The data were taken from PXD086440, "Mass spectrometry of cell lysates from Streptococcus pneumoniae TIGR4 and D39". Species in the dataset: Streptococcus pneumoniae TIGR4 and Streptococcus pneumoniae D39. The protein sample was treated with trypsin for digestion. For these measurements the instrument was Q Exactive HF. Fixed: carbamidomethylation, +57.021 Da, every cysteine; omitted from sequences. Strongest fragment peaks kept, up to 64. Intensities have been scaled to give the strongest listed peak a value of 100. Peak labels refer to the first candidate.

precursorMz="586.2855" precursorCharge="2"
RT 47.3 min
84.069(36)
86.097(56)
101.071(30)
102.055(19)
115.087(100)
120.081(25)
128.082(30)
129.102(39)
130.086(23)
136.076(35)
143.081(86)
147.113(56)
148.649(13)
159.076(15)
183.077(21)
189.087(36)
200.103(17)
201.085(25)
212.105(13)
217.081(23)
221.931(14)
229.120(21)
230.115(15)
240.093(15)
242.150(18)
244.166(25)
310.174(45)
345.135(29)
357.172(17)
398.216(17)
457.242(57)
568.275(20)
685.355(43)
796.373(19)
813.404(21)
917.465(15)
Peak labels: 147.113 (y1 +K), 310.174 (y2 +Y), 457.242 (y3 +F), 685.355 (y5 +VE), 813.404 (y6 +Q), 143.081 (b2 +AA), 230.115 (b3 +S), 129.102 (y1-H2O), 130.086 (y1-NH3), 796.373 (y6-NH3), 212.105 (b3-H2O), 568.275 (b6-H2O), 115.087 (a2), 159.076 (int AS), 189.087 (int SE-CO), 217.081 (int SE), 101.071 (immonium Q), 102.055 (immonium E), 120.081 (immonium F), 136.076 (immonium Y)
Leading candidate: AASEQVEFYK (confident)
Elemental formula: C53H78N12O18
Calculated monoisotopic mass: 1170.5557 Da
Error: +0.6 ppm
Matched intensity: 66%
Bonds covered: 7 of 9
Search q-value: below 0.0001
Protein: Serine/threonine-protein kinase MRCK beta (SPD_1072, A0A0H2ZNJ9)
Species: Streptococcus pneumoniae